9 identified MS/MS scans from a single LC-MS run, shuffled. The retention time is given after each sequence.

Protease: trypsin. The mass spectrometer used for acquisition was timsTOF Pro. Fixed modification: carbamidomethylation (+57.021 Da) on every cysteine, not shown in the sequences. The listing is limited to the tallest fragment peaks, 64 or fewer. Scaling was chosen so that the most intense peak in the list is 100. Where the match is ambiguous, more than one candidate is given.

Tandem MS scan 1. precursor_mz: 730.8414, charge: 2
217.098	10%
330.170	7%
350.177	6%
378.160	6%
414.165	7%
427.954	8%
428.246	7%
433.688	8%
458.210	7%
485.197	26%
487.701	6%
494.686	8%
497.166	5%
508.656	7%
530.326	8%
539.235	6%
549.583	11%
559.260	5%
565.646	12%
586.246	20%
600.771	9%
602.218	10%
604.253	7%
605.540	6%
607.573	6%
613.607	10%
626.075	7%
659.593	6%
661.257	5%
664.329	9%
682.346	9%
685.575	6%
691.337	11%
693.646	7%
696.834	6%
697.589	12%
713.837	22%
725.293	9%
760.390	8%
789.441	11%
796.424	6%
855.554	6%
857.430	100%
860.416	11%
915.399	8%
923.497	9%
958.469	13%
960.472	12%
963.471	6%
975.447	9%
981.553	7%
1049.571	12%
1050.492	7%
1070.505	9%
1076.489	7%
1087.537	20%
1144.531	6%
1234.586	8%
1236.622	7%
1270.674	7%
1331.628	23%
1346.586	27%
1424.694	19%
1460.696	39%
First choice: EPFETPDDLNGVK 0.99
Ion assignments: 378.160 is internal-FET, 485.197 is b4-H2O, 530.326 is y5, 586.246 is b5-H2O, 604.253 is b5, 760.390 is y7, 857.430 is y8, 958.469 is y9, 1070.505 is y10-NH3, 1087.537 is y10, 1234.586 is y11, 1331.628 is y12
Retention time: 50.1 min

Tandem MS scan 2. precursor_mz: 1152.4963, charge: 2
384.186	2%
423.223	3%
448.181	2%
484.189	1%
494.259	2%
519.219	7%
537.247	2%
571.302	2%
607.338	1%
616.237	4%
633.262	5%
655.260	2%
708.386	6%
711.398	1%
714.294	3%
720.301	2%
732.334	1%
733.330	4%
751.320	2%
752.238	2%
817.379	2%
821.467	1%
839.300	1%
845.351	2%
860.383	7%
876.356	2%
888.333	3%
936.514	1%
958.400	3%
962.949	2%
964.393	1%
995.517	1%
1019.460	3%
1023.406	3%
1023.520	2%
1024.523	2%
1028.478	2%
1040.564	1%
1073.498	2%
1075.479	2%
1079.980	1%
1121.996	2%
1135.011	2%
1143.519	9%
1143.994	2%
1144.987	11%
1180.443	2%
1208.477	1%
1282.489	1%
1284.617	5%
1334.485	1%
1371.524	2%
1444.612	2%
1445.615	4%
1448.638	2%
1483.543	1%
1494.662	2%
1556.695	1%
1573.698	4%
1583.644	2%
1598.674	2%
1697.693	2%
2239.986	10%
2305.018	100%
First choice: M[Oxidation]TQAANVQCCTSDITLAEFK 0.90
Ion assignments: 384.186 is b4-CH4SO, 423.223 is y3, 448.181 is b4, 494.259 is y4, 519.219 is b5, 607.338 is y5, 616.237 is b6-NH3, 633.262 is b6, 708.386 is y6, 714.294 is y12-NH3²⁺, 732.334 is b7, 821.467 is y7, 860.383 is b8, 936.514 is y8, 1019.460 is y18-H2O²⁺, 1023.520 is y9, 1024.523 is y9 M+1, 1028.478 is y18²⁺, 1143.519 is precursor-H2O²⁺, 1143.994 is precursor-NH3²⁺, 1180.443 is b10, 1284.617 is y11, 1444.612 is y12, 1445.615 is y12 M+1, 1483.543 is b13, 1697.693 is b15
Retention time: 60.3 min

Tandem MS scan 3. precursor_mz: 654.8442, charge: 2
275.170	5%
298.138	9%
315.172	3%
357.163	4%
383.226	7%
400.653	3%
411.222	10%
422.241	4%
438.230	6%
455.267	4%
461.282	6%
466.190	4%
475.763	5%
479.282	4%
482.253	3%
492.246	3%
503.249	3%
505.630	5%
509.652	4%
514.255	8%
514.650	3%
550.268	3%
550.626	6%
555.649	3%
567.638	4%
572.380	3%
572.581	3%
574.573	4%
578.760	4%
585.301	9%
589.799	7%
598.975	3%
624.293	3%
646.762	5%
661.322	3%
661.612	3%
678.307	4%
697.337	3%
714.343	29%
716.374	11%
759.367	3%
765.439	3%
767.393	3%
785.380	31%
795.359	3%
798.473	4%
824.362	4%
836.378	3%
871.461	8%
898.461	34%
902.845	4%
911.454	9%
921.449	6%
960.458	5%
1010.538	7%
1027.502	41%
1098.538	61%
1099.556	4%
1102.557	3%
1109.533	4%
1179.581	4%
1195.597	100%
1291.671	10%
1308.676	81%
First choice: LPAELAEFYGAK 0.99
Ion assignments: 275.170 is y3, 298.138 is internal-PAE, 383.226 is a4, 411.222 is b4, 438.230 is y4, 514.255 is y9²⁺, 585.301 is y5, 714.343 is y6, 785.380 is y7, 871.461 is b8, 898.461 is y8, 1027.502 is y9, 1098.538 is y10, 1195.597 is y11, 1308.676 is precursor
Retention time: 64.8 min

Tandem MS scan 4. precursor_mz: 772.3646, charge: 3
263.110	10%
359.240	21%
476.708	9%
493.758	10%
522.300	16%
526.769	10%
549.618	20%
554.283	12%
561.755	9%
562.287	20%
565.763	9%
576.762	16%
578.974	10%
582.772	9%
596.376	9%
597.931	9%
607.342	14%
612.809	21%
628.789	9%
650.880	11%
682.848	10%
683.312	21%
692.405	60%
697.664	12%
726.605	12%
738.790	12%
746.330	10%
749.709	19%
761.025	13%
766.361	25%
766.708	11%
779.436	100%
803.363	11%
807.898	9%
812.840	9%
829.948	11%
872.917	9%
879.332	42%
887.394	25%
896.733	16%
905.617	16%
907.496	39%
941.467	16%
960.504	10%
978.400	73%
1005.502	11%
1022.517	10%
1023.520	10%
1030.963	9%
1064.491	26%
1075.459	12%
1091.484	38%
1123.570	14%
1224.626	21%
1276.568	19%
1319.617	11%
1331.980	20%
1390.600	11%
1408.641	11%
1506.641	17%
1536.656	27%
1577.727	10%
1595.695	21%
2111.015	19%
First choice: GFDAGRCDVLTTDQSGLYALR 0.99
Ion assignments: 359.240 is y3, 522.300 is y4, 562.287 is y10²⁺, 612.809 is y11²⁺, 692.405 is y6, 766.361 is precursor-H2O³⁺, 779.436 is y7, 879.332 is b8, 907.496 is y8, 978.400 is b9, 1005.502 is y9-NH3, 1022.517 is y9, 1023.520 is y9 M+1, 1091.484 is b10, 1123.570 is y10, 1224.626 is y11, 1276.568 is b12-NH3, 1390.600 is b13-H2O, 1536.656 is b14, 2111.015 is y19
Retention time: 65.2 min

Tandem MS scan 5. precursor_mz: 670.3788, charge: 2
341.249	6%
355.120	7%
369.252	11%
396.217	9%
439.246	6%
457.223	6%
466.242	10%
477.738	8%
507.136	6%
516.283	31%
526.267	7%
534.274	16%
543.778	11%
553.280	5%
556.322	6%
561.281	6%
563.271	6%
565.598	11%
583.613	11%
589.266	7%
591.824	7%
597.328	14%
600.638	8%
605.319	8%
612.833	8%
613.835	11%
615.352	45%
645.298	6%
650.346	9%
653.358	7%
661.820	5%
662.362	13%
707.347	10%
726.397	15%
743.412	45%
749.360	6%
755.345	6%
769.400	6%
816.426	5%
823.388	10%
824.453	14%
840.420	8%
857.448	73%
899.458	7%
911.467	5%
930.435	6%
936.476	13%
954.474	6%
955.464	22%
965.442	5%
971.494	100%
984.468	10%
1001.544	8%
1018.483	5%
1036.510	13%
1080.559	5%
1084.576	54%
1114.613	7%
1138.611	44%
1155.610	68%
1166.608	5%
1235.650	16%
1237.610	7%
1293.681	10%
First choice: LAALNNQVNNLR 0.99
Ion assignments: 341.249 is a4, 369.252 is b4, 477.738 is y8-NH3²⁺, 516.283 is y4, 534.274 is y9-NH3²⁺, 597.328 is b6, 605.319 is y11-NH3²⁺, 613.835 is y11²⁺, 615.352 is y5, 743.412 is y6, 824.453 is b8, 840.420 is y7-NH3, 857.448 is y7, 954.474 is y8-NH3, 971.494 is y8, 1084.576 is y9, 1155.610 is y10
Retention time: 38.7 min

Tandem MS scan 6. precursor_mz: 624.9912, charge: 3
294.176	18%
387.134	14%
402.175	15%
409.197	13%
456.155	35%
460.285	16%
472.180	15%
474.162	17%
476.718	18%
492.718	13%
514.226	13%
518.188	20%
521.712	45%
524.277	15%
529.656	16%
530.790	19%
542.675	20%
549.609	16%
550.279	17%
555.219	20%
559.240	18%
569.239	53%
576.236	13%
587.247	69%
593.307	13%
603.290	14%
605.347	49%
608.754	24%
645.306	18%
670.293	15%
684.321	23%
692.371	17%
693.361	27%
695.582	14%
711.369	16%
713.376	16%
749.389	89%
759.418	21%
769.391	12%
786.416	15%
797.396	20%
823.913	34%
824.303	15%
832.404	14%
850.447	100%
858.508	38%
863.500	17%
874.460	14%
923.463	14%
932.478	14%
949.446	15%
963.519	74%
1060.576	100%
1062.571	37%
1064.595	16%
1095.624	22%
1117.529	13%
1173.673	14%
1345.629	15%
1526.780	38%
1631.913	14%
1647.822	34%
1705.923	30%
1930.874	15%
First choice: LLPECSLPLTGSGCIKK 0.90
Ion assignments: 387.134 is internal-PEC, 474.162 is internal-PECS, 530.790 is y10²⁺, 549.609 is y15³⁺, 587.247 is internal-PECSL, 605.347 is y5, 692.371 is y6, 749.389 is y7, 823.913 is y15²⁺, 850.447 is y8, 963.519 is y9, 1060.576 is y10, 1173.673 is y11
Retention time: 53.5 min

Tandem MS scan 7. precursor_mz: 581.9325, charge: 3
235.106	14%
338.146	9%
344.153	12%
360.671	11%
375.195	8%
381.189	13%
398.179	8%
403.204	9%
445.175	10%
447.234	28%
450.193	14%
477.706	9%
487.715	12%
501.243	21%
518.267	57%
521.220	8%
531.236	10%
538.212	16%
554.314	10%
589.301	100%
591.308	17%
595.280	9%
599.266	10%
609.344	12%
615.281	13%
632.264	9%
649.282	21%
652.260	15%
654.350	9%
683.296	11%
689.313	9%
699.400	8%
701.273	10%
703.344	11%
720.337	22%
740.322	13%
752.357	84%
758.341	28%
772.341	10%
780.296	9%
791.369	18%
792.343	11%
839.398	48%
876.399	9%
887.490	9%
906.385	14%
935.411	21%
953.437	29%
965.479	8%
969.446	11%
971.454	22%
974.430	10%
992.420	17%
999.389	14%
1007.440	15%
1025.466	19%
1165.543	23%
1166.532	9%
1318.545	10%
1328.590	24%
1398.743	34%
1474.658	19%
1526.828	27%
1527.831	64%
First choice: SFAGSQAAANSYAASNAR 0.99
Ion assignments: 235.106 is b2, 344.153 is internal-AGSQ, 447.234 is y4, 450.193 is b5, 501.243 is y5-NH3, 518.267 is y5, 589.301 is y6, 632.264 is b7-NH3, 649.282 is b7, 720.337 is b8, 752.357 is y7, 791.369 is b9, 839.398 is y8, 935.411 is y9-H2O, 953.437 is y9, 974.430 is b11-H2O, 992.420 is b11, 1007.440 is y10-NH3, 1166.532 is y12
Retention time: 28.6 min

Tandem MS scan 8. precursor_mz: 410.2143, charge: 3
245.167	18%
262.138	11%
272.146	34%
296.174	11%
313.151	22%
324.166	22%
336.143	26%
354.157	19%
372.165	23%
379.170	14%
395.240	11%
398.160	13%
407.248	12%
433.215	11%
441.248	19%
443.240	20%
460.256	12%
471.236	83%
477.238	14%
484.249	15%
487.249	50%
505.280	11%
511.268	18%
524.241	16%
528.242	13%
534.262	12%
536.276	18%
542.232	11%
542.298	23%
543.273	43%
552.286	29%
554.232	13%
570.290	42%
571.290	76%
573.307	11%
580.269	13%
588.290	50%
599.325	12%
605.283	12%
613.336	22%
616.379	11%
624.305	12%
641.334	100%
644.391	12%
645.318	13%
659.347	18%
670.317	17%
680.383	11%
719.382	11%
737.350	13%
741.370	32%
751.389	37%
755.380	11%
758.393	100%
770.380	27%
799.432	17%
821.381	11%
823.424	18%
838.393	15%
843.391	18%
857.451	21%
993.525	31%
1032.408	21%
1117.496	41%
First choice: FSHVVAENTPK 0.98
Ion assignments: 313.151 is internal-NTP, 324.166 is internal-SHV, 354.157 is b3-H2O, 372.165 is b3, 441.248 is y4-H2O, 443.240 is a4, 471.236 is b4, 552.286 is b5-H2O, 570.290 is y5-H2O, 588.290 is y5, 641.334 is b6, 659.347 is y6, 741.370 is y7-NH3, 758.393 is y7, 770.380 is b7
Retention time: 15.7 min

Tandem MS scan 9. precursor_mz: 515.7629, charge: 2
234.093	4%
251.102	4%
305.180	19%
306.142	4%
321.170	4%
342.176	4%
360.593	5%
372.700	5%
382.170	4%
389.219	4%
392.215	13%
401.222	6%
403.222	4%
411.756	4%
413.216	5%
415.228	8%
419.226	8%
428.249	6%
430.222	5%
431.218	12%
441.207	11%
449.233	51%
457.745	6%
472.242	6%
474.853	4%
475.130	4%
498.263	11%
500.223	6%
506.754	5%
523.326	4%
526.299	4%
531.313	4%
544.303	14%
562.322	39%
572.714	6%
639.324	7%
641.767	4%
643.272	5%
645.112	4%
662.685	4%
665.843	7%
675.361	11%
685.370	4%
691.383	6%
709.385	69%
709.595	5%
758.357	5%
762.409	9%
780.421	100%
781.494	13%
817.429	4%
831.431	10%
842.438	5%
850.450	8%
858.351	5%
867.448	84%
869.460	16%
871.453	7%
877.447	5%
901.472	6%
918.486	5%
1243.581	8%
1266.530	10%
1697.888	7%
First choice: YSAFLGSTGK 0.99
Ion assignments: 251.102 is b2, 305.180 is y3, 306.142 is internal-SAF, 389.219 is internal-AFLG, 392.215 is y4, 419.226 is internal-SAFL, 431.218 is y5-H2O, 449.233 is y5, 506.754 is precursor-H2O²⁺, 544.303 is y6-H2O, 562.322 is y6, 691.383 is y7-H2O, 709.385 is y7, 762.409 is y8-H2O, 780.421 is y8, 867.448 is y9
Retention time: 30.5 min